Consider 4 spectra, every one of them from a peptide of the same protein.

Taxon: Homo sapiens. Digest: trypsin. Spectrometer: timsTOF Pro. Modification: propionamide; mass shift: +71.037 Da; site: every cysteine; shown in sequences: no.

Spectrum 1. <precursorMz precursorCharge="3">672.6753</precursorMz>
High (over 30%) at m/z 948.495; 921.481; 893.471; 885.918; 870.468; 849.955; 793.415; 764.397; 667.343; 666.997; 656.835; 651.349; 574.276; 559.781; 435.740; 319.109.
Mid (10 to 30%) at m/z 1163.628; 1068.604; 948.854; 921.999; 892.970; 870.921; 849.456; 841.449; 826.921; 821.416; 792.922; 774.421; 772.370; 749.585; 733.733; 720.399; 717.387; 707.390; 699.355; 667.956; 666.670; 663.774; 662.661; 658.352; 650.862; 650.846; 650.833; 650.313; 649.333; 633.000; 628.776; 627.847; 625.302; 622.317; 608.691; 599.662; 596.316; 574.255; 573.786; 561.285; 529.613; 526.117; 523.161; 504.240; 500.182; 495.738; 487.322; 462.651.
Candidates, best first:
  CGSLGNIHHK[Formyl]PGGGQVEVK 0.90
Ions assigned: 319.109 [b3], 435.740 [y9++], 495.738 [b9++], 573.786 [b10++], 622.317 [b11++], 650.846 [y12++], 666.670 [precursor-H2O+++], 666.997 [precursor-NH3+++], 699.355 [y7-NH3], 707.390 [y13++], 764.397 [y14++], 792.922 [y15++], 821.416 [b16++], 849.456 [y16++], 870.468 [y9], 885.918 [b17++], 892.970 [y17++], 893.471 [y17++ 13C], 921.481 [y18++], 1163.628 [y11]

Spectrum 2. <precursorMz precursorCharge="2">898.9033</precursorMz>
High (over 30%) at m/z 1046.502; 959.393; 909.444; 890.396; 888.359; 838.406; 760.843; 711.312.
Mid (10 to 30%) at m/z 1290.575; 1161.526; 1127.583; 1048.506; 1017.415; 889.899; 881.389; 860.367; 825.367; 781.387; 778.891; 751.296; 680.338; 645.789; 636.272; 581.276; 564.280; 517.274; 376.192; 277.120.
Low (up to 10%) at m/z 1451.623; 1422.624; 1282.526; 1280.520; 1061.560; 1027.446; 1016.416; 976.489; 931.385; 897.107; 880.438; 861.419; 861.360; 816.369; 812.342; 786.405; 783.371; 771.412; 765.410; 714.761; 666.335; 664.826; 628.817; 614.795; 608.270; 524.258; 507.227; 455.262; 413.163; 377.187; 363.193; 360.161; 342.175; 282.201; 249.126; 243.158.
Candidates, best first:
  FEVMEDHAGTYGLGDR 0.99
Ions assigned: 249.126 [a2], 277.120 [b2], 360.161 [int EVM], 376.192 [b3], 507.227 [b4], 517.274 [y5], 581.276 [y11++], 636.272 [b5], 645.789 [y12++], 680.338 [y6], 711.312 [y13++], 751.296 [b6], 760.843 [y14++], 781.387 [y7], 816.369 [y15-H2O++], 825.367 [y15++], 838.406 [y8], 860.367 [a7], 888.359 [b7], 889.899 [precursor-H2O++], 890.396 [precursor-NH3++], 909.444 [y9], 959.393 [b8], 1016.416 [b9], 1046.502 [y10], 1161.526 [y11], 1280.520 [b11], 1290.575 [y12]

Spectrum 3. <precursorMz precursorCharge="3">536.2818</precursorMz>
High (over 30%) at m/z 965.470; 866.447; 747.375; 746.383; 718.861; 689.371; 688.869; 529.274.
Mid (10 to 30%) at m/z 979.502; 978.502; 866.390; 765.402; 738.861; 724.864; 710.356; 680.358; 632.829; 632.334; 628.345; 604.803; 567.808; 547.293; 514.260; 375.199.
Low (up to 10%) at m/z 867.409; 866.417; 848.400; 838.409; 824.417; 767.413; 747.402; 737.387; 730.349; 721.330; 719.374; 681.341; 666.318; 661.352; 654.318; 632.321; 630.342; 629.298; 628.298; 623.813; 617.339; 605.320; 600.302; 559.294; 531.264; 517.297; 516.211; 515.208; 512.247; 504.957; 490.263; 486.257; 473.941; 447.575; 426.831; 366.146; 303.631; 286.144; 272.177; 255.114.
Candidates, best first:
  IGS[Formyl]LDNITHVPGGGNK 0.90
Ions assigned: 286.144 [b3], 375.199 [y4], 486.257 [a5], 490.263 [y10++], 512.247 [y6-NH3], 514.260 [b5], 529.274 [y6], 531.264 [b10-NH3++], 547.293 [y11++], 600.302 [a6], 604.803 [y12++], 628.298 [b6], 628.345 [y7], 661.352 [y13++], 710.356 [y14-NH3++], 718.861 [y14++], 738.861 [y15-NH3++], 747.375 [y15++], 765.402 [y8], 824.417 [b8-H2O], 866.447 [y9], 979.502 [b9]

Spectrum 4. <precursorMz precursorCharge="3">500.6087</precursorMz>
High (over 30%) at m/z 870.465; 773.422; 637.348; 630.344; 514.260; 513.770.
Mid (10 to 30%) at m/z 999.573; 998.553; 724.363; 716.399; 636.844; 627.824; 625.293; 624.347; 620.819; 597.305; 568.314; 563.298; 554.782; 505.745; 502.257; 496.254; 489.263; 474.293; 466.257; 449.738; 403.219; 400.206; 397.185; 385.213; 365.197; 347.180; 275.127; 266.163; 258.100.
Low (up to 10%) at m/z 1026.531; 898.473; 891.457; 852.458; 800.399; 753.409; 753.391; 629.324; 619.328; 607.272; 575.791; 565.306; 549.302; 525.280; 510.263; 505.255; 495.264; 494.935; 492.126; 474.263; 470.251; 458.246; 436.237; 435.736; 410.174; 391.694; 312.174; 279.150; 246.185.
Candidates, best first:
  NIHHKPGGGQVEVK 0.99
Ions assigned: 246.185 [y2], 266.163 [int HK], 275.127 [int HH], 347.180 [b3-H2O], 365.197 [b3], 397.185 [int PGGGQ], 403.219 [int HHK], 435.736 [y9++], 449.738 [b9++], 474.263 [a4], 474.293 [y4], 494.935 [precursor-NH3+++], 496.254 [int PGGGQV], 502.257 [b4], 505.255 [b10-NH3++], 513.770 [b10++], 554.782 [b11-NH3++], 563.298 [b11++], 568.314 [y11++], 627.824 [b12++], 630.344 [b5], 636.844 [y12++], 637.348 [y12++ 13C], 716.399 [y7], 773.422 [y8], 852.458 [y9-H2O], 870.465 [y9], 898.473 [b9], 998.553 [y10], 1026.531 [b10]

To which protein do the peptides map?
Microtubule-associated protein tau (MAPT, P10636).

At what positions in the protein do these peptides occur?
FEVMEDHAGTYGLGDR (8-23), CGSLGNIHHKPGGGQVEVK (639-657), NIHHKPGGGQVEVK (644-657), IGSLDNITHVPGGGNK (671-686).

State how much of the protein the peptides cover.
51/758 residues (7%).